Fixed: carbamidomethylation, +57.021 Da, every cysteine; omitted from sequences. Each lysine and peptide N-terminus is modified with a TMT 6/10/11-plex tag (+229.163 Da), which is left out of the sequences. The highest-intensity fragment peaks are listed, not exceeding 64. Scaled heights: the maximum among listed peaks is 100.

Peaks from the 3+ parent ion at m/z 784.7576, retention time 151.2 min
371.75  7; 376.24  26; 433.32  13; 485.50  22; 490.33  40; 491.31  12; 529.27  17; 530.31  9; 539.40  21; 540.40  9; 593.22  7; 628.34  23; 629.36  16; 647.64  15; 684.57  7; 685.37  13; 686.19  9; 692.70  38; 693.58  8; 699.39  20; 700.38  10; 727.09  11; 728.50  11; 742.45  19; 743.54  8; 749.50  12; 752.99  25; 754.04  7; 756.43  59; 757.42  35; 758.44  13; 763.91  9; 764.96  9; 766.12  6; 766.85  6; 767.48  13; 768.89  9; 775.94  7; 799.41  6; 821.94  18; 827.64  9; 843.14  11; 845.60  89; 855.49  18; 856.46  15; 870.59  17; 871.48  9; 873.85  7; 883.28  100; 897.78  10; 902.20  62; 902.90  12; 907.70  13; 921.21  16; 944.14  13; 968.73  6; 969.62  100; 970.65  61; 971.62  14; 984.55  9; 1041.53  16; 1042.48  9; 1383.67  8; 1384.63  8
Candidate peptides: {"QGTLIQVPSSAGEVGCYK": "very strong"}
Elemental formula: C97[13C]8H172N24[15N]2O32S
Backbone bonds with an ion: 10 of 17
Order taken from the database: Q1-I5, P8-A11
Fragment assignments:
371.75  7 b5^2; 376.24  26 y1; 433.32  13 ?; 485.50  22 b7^2; 490.33  40 ?; 491.31  12 ?; 529.27  17 ?; 530.31  9 ?; 539.40  21 y2; 540.40  9 y2 isotope; 593.22  7 ?; 628.34  23 ?; 629.36  16 ?; 647.64  15 b11-H2O^2; 684.57  7 ?; 685.37  13 b12^2; 686.19  9 ?; 692.70  38 y11^2; 693.58  8 ?; 699.39  20 y3; 700.38  10 y3 isotope; 727.09  11 ?; 728.50  11 ?; 742.45  19 b5; 743.54  8 b5 isotope; 749.50  12 b13^2; 752.99  25 ?; 754.04  7 ?; 756.43  59 y4; 757.42  35 y4 isotope; 758.44  13 ?; 763.91  9 ?; 764.96  9 ?; 766.12  6 ?; 766.85  6 ?; 767.48  13 ?; 768.89  9 ?; 775.94  7 ?; 799.41  6 b14^2; 821.94  18 ?; 827.64  9 b15^2; 843.14  11 ?; 845.60  89 ?; 855.49  18 y5; 856.46  15 ?; 870.59  17 b6; 871.48  9 b6 isotope; 873.85  7 ?; 883.28  100 ?; 897.78  10 ?; 902.20  62 ?; 902.90  12 ?; 907.70  13 b16^2; 921.21  16 ?; 944.14  13 ?; 968.73  6 ?; 969.62  100 b7 or y16^2; 970.65  61 ?; 971.62  14 ?; 984.55  9 y6; 1041.53  16 y7; 1042.48  9 y7 isotope; 1383.67  8 y11; 1384.63  8 y11 isotope

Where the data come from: The sample was taken from Mus musculus. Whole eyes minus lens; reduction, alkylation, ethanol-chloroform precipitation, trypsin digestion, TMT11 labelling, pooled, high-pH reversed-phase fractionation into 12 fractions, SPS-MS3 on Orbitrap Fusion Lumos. Protease used: trypsin. Measured on Orbitrap Fusion Lumos (CID). Fragment tolerance: 0.5 m/z.